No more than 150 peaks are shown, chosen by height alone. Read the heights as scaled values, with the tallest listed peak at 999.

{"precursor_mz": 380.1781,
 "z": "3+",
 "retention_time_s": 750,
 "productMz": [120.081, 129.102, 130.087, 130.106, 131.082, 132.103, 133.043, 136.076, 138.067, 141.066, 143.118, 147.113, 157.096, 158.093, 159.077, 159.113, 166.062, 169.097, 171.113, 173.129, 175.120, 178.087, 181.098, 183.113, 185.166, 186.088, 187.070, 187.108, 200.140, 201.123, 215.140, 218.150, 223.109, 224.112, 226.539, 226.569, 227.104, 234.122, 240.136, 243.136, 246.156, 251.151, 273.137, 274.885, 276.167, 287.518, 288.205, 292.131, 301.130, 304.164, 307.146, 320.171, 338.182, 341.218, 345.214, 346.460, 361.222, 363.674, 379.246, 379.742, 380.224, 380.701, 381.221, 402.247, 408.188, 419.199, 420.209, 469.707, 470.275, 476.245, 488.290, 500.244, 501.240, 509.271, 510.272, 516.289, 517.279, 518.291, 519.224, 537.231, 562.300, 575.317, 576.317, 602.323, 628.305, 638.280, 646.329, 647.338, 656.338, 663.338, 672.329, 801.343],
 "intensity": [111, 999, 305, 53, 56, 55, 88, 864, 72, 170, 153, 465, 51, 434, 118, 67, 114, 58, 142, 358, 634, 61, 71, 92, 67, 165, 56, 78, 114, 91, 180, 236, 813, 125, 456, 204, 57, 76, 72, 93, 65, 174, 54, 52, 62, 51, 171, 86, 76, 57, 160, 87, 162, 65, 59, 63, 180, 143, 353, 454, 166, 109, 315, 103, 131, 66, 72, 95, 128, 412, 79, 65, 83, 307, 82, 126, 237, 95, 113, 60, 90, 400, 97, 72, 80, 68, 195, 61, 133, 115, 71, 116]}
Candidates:
1) SLHYTETC(cam)K (99%)
Modifications: carbamidomethylation on C8; Formula: C48H75N13O17S; Theoretical neutral mass: 1137.5125 Da; Backbone bonds with an ion: 7 of 8; Precursor neutral mass: 1137.512 Da; Residues whose order the peaks leave open: S1-L2
What each peak is: 147.113 (y1) | 307.146 (y2) | 408.188 (y3) | 537.231 (y4) | 638.280 (y5) | 801.343 (y6) | 469.707 (y7²⁺) | 201.123 (b2) | 338.182 (b3) | 501.240 (b4) | 129.102 (y1-H2O) | 130.087 (y1-NH3) | 519.224 (y4-H2O) | 183.113 (b2-H2O) | 320.171 (b3-H2O) | 173.129 (a2) | 133.043 (imm. C(cam)) | 136.076 (imm. Y) | 130.106 (y1-H2O isotope)

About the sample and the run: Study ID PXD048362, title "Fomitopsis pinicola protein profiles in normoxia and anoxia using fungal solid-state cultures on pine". Organism: Fomitopsis pinicola. Enzymatic digestion was performed using trypsin. Source instrument: Orbitrap Exploris 480.